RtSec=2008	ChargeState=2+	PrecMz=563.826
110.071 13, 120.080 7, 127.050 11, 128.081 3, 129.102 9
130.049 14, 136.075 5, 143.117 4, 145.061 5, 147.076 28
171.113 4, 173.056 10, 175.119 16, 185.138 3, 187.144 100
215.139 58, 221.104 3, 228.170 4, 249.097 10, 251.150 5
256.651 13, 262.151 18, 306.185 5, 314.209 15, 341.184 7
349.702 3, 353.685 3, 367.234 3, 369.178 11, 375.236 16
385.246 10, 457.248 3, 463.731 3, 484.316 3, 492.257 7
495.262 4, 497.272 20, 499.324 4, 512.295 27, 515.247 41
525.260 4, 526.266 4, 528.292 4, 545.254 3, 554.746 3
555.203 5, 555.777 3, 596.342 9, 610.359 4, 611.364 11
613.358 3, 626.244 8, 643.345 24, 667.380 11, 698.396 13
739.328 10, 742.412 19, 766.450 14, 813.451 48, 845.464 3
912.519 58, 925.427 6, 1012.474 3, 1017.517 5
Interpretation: TLVAVKPDGVQ (almost certain)
Formula: C50H87N13O16; Theoretical neutral mass: 1125.6394 Da; Bonds covered: 6 of 10; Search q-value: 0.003; Source protein: Nucleoside diphosphate kinase, mitochondrial (NME4, O00746); Position in protein: 40-50; Precursor neutral mass: 1125.637 Da; Specificity: one end was not made by the enzyme
Assigned peaks:
- y1-NH3+, 130.05
- int VA-CO, 143.12
- int DG-CO, 145.06
- y1+, 147.08
- int VA, 171.11
- int DG, 173.06
- a2+, 187.14
- b2+, 215.14
- int VK, 228.17
- b3+, 314.21
- int KPD, 341.18
- b4-H2O+, 367.23
- int PDGV, 369.18
- b4+, 385.25
- b5+, 484.32
- y5+, 515.25
- y6+, 643.35
- y7+, 742.41
- y8+, 813.45
- y9+, 912.52

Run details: The sample is from Homo sapiens. Recorded for this sample: strain: HEK293T; material: cells; treatment: bait: NME4. Digestion was done with trypsin. Instrument: Q Exactive HF; fragmentation: HCD.